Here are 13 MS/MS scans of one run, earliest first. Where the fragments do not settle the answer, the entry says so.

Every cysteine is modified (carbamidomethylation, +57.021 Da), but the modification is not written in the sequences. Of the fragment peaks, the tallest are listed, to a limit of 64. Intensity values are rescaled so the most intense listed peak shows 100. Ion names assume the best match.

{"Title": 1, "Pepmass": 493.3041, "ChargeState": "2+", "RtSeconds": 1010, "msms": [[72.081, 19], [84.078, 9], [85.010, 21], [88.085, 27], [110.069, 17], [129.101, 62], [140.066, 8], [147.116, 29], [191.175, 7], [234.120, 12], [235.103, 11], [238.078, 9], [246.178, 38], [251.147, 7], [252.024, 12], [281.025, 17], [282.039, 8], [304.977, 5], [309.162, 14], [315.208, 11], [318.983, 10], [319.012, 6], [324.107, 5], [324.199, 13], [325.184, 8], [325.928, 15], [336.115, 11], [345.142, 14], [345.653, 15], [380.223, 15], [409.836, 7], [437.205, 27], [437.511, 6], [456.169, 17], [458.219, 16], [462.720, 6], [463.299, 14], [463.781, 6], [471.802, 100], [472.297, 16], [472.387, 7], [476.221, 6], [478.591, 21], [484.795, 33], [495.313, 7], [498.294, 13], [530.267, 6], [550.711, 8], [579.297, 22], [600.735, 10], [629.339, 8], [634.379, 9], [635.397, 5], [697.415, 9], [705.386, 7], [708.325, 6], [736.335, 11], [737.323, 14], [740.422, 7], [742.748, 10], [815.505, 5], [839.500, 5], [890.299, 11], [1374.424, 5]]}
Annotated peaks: no assignments
Shortlist: no reliable match

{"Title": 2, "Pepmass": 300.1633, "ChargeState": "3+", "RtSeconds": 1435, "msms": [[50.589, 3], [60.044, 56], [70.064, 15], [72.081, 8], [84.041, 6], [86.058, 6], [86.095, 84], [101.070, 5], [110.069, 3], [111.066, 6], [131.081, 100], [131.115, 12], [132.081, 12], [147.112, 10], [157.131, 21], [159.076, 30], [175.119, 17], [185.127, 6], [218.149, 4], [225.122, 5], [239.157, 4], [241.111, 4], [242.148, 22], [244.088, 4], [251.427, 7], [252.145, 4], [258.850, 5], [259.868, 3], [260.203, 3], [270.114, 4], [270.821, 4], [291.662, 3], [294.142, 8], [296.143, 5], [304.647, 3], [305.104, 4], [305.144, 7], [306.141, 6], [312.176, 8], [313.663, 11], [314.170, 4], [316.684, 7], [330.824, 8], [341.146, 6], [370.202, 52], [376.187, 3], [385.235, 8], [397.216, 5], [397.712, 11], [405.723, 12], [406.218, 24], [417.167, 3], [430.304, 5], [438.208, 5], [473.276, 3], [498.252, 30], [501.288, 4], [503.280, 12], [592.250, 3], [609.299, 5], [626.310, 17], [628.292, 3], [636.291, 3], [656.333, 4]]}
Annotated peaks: 60.04 a1; 86.10 Imm-L/I; 101.07 Imm-Q; 110.07 Imm-H; 131.08 a2; 159.08 b2; 175.12 y1; 185.13 int AI; 242.15 int IQ; 305.14 y4-17^2+; 312.18 y2; 313.66 y4^2+; 370.20 y5^2+; 397.22 y6-17^2+; 405.72 y6^2+; 498.25 y3; 609.30 y4-17; 626.31 y4
Shortlist:
1. SAIQWHR with an M+1 precursor (0.99)
Formula: C40H60N14O10
Cleavages seen: 6 of 6
From protein: Single-stranded DNA-binding protein (L484_022283, W9SGS7)
Stretches of unproven order: none

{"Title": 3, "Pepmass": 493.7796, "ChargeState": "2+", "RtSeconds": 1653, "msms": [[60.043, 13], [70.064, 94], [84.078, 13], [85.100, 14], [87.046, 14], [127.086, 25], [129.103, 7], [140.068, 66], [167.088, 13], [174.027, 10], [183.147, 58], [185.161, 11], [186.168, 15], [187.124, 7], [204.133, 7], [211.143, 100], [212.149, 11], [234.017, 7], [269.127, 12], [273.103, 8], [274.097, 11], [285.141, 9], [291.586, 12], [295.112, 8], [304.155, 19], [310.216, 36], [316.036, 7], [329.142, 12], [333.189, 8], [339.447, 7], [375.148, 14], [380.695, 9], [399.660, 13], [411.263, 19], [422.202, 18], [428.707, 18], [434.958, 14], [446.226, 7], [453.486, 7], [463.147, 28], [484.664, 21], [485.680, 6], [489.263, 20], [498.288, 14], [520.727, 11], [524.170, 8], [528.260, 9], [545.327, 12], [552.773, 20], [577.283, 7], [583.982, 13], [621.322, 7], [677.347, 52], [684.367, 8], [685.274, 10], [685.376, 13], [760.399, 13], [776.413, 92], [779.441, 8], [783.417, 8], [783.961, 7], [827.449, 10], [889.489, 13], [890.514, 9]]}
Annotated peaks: 70.06 Imm-P; 129.10 y1-18; 183.15 a2; 204.13 y2; 211.14 b2; 310.22 b3; 375.15 int TSGE; 411.26 b4; 489.26 y5; 498.29 b5; 677.35 y7; 684.37 b7; 776.41 y8; 783.42 b8; 889.49 y9
Shortlist:
1. PLVTSGEVGK (0.99)
Formula: C43H75N11O15
Cleavages seen: 7 of 9
Stretches of unproven order: G6-E7, G9-K10

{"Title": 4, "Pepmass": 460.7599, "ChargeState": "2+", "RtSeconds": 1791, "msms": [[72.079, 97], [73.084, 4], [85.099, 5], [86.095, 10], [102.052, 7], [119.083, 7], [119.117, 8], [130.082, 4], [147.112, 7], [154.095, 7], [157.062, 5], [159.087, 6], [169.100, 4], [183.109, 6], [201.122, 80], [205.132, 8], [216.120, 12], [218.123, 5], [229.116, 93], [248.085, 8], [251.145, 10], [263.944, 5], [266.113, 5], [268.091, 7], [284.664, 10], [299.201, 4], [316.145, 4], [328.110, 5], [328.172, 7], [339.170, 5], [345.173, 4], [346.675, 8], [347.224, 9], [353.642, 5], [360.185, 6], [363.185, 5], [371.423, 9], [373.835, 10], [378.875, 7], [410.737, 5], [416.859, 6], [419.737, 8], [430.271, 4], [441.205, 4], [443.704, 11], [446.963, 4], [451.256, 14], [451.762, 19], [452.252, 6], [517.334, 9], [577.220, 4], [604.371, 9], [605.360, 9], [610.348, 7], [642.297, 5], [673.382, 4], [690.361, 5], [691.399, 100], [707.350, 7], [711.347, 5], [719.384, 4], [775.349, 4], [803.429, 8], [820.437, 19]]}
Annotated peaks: 72.08 Imm-V; 73.08 Imm-V iso1; 86.10 Imm-L/I; 147.11 y1; 201.12 a2; 229.12 b2; 316.15 b3; 345.17 int SSGL; 347.22 y3; 451.26 parent-18^2+; 451.76 parent-18^2+ iso1; 517.33 y5; 604.37 y6; 642.30 b7-18; 673.38 y7-18; 691.40 y7; 803.43 y8-17; 820.44 y8
Shortlist:
1. VESSGLSLK with an M+1 precursor (0.99)
Formula: C39H70N10O15
Cleavages seen: 6 of 8
From protein: Monothiol glutaredoxin-S15 (L484_005131, W9QF66)
Stretches of unproven order: G5-L6, S7-L8

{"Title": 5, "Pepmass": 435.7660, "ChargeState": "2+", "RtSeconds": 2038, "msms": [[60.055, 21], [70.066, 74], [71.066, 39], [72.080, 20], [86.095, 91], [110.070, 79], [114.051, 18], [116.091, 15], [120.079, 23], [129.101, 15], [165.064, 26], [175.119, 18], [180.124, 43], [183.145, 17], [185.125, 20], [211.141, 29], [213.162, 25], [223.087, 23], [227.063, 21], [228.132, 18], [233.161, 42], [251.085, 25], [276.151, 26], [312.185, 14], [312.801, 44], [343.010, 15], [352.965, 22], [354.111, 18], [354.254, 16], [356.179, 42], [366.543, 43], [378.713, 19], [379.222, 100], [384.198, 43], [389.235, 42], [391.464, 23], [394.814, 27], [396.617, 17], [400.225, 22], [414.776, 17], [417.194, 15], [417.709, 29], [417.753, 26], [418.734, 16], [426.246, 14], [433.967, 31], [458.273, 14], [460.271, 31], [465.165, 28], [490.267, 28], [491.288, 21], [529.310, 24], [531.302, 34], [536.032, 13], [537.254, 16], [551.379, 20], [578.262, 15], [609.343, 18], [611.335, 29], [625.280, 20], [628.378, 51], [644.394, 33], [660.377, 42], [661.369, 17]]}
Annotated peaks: 70.07 Imm-P; 86.10 Imm-L/I; 175.12 y1; 211.14 b2; 228.13 int GLG; 379.22 y7^2+; 490.27 y4; 660.38 y6
Shortlist:
1. LPGLGSK[+43.0058]R (0.25)

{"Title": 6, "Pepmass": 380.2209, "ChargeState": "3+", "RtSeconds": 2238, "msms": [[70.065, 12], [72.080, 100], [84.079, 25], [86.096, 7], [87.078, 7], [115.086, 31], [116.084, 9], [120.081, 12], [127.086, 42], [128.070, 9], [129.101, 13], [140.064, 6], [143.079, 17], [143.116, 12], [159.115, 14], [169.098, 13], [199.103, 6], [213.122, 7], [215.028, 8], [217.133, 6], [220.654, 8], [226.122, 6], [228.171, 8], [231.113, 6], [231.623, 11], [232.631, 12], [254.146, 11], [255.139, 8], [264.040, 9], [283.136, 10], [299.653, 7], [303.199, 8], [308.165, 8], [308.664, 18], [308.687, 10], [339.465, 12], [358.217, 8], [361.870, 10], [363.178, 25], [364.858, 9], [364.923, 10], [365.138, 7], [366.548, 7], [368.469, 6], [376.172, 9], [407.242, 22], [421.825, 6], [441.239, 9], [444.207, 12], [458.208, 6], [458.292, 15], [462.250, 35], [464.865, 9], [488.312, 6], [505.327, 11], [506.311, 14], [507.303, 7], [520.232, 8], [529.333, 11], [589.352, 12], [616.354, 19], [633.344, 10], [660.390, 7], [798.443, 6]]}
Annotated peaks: 72.08 Imm-V; 308.66 y5-17^2+; 363.18 y3; 407.24 b4; 462.25 y4; 506.31 b5; 633.34 y5; 660.39 b6-17
Shortlist:
1. HAVVVK[+43.0058]VMGR (0.40)

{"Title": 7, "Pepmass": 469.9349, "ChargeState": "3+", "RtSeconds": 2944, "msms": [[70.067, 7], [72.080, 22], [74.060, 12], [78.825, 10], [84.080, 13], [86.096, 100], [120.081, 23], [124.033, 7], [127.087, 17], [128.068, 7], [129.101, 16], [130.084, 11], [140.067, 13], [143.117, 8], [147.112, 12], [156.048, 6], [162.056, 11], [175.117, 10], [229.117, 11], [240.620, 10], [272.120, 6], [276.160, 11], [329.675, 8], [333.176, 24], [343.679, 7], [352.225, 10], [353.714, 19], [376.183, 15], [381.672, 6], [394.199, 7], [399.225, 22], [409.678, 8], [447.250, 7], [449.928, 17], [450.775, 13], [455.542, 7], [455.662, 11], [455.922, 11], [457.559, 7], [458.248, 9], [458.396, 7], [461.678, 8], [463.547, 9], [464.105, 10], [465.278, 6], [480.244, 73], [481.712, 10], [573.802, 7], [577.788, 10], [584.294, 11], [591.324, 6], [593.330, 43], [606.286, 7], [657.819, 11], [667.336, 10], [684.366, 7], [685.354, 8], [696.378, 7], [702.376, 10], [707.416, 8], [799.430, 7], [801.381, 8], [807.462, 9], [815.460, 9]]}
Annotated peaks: 72.08 Imm-V; 74.06 y1^2+; 84.08 Imm-K-17; 86.10 Imm-L/I; 120.08 Imm-F; 129.10 y1-18; 130.08 y1-17; 147.11 y1; 276.16 y2; 333.18 y3; 353.71 y6^2+; 399.23 b7-17^2+; 480.24 y4; 593.33 y5; 684.37 b6-17; 807.46 y7
Shortlist:
1. VKDEKTLLFGEK with an M+1 precursor (0.99)
Formula: C64H107N15O20
Cleavages seen: 7 of 11
From protein: Glyceraldehyde-3-phosphate dehydrogenase (L484_006912, W9SF99)
Stretches of unproven order: V1-K5

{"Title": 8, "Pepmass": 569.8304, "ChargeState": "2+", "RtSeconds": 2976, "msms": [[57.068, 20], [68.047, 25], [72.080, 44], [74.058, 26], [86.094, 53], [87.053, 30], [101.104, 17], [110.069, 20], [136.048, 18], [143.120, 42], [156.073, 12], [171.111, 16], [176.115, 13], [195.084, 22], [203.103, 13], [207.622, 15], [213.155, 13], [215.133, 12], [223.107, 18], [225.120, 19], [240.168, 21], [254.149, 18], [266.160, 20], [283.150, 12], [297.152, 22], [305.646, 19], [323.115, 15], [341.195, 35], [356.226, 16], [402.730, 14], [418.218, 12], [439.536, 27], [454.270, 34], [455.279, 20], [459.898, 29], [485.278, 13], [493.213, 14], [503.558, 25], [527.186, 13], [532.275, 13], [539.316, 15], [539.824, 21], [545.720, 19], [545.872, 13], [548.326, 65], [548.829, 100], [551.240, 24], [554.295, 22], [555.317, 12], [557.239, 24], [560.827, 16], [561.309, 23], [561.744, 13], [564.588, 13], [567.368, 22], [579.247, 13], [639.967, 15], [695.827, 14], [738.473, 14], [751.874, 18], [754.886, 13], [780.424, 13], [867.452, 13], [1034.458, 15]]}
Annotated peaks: 86.09 Imm-L/I; 110.07 Imm-H; 143.12 a2; 171.11 b2; 254.15 b3-18; 341.20 y3; 454.27 y4; 554.30 b5-18; 560.83 parent-18^2+; 561.31 parent-17^2+; 567.37 y5; 738.47 y6
Shortlist:
1. GLTEK[+43.0058]ILGHK (0.40)

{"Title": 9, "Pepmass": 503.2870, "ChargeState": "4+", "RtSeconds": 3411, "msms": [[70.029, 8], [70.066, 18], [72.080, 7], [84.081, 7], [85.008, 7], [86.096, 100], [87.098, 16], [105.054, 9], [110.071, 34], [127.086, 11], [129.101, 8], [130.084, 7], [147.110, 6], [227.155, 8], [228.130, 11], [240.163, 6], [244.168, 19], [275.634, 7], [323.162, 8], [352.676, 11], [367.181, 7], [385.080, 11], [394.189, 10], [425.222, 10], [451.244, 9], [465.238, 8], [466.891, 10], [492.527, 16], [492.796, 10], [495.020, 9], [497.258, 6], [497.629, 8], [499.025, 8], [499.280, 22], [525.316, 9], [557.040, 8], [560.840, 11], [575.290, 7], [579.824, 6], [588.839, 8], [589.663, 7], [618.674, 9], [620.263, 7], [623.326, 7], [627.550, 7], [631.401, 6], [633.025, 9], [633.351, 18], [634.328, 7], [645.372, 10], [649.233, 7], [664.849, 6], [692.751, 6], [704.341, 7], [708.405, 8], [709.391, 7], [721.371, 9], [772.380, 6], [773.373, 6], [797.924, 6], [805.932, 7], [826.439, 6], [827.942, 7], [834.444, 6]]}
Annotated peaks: no assignments
Shortlist: no confident match

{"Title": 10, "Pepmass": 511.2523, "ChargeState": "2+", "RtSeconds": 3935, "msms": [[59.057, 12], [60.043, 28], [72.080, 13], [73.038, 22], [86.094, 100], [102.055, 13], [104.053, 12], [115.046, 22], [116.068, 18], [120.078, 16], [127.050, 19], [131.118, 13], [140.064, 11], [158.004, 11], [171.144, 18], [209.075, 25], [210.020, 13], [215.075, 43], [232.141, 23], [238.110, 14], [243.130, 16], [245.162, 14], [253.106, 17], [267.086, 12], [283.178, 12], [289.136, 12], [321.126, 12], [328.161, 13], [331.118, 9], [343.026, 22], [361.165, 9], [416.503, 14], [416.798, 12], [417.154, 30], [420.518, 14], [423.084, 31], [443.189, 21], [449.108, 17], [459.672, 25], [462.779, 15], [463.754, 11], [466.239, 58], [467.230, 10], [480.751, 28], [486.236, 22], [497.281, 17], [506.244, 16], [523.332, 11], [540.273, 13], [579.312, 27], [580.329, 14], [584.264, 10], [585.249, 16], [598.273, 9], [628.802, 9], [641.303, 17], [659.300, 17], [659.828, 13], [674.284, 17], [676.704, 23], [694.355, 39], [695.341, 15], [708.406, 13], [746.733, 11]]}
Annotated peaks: 86.09 Imm-L/I; 120.08 Imm-F; 215.08 b2; 232.14 y2; 328.16 b3; 443.19 b4; 466.24 y4; 694.36 y6
Shortlist:
1. [+43.0058]-GNLDIFSGR (0.90)
Formula: C43H68N14O15
Cleavages seen: 5 of 8
From protein: PLAT domain-containing protein (L484_003952, W9RJ27)
Stretches of unproven order: G1-N2, F6-S7, G8-R9

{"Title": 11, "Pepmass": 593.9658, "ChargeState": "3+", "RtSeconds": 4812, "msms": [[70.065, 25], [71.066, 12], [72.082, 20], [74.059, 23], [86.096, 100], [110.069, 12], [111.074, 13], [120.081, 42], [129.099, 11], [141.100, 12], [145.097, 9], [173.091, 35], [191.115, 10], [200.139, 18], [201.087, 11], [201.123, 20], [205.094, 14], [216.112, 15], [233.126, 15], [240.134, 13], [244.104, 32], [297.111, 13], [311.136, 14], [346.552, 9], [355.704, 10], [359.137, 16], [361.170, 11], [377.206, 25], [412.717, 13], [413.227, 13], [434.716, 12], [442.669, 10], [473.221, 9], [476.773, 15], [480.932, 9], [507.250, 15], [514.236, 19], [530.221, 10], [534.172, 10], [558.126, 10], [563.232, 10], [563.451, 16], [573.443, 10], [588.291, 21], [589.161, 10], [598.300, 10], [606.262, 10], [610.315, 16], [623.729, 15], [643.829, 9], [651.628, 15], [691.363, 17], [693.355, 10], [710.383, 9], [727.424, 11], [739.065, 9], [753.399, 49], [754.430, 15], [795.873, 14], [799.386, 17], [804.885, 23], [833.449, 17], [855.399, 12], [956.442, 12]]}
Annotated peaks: no assignments
Shortlist: unknown

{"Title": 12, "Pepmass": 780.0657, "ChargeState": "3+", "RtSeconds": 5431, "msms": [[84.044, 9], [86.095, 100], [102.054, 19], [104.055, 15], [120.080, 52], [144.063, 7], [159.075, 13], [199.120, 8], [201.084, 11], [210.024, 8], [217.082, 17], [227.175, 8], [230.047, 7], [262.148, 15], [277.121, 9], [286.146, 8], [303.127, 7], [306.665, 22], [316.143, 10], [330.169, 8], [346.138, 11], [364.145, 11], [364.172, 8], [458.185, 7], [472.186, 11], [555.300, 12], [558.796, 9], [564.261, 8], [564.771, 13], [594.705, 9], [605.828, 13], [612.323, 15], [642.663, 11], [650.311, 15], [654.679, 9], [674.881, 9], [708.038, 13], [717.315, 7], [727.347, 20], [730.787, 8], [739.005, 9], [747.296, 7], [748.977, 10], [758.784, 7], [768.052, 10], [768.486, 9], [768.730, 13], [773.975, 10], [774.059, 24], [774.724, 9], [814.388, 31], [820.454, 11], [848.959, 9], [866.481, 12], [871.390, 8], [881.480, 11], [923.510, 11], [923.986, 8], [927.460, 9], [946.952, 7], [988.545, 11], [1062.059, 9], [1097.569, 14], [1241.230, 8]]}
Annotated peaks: 84.04 Imm-E-18; 86.10 Imm-L/I; 102.05 a1; 120.08 Imm-F; 159.08 int GT; 217.08 b2; 227.18 int LI; 262.15 y2; 306.67 y6^2+; 346.14 b3-18; 364.15 b3; 364.17 y7^2+; 555.30 y5; 564.77 b10^2+; 605.83 y12^2+; 612.32 y6; 708.04 y20^3+; 727.35 y7; 747.30 b7-18; 774.06 parent-18^3+; 814.39 y8; 866.48 y17^2+; 923.99 y18^2+; 927.46 y9; 1097.57 y11
Shortlist:
1. ESFQN[+0.9840]GTLHLIGLLSDGGVHSR (0.85)
Formula: C101H160N30O34
Cleavages seen: 12 of 21
From protein: 2,3-bisphosphoglycerate-independent phosphoglycerate mutase (L484_022764, W9SCE4)
Stretches of unproven order: E1-S2, G6-L10, G12-L13, G18-H20, S21-R22

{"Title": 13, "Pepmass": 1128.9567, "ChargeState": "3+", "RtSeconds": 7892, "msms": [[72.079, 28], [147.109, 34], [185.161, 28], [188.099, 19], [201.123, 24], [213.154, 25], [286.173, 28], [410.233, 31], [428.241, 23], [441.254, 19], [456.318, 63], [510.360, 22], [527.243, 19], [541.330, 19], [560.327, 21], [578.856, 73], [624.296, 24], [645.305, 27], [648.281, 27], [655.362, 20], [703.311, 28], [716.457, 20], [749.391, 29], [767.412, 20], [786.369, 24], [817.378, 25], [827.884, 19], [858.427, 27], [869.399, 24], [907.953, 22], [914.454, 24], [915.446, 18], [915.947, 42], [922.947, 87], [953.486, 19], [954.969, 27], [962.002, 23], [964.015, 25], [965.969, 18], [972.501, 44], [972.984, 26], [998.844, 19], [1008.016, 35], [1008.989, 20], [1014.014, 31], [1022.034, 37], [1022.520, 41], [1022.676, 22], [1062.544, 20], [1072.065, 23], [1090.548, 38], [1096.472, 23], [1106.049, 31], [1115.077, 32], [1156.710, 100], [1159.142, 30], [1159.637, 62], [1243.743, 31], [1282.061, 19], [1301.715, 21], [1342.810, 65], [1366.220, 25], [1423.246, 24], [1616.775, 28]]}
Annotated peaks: 72.08 Imm-V; 286.17 int VVS; 410.23 b4-18; 456.32 y4; 527.24 int PSQDV; 541.33 b5; 578.86 y10^2+; 716.46 y6; 1090.55 b10; 1156.71 y10; 1243.74 y11; 1342.81 y12; 1616.78 b15
Shortlist:
1. IVNTLNEGQVPSQDVVEVVVSPPFVFLPLVK with a sodium ion in place of a proton (+21.982 Da) (unlocalised) (0.40)

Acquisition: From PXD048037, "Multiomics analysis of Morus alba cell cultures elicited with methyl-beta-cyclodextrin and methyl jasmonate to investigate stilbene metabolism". The sample comes from Morus alba. Morus alba cell suspension cultures were elicited with methyl-beta-cyclodextrin plus methyl jasmonate to study stilbene biosynthesis. Elicited and control cultures were sampled over a time course, and label-free proteomics was run at 24, 48 and 72 hours alongside RNA-seq used to reannotate the genome. Protease: trypsin. Fragment spectra were generated by CID and measured on 6550 iFunnel Q-TOF LC/MS.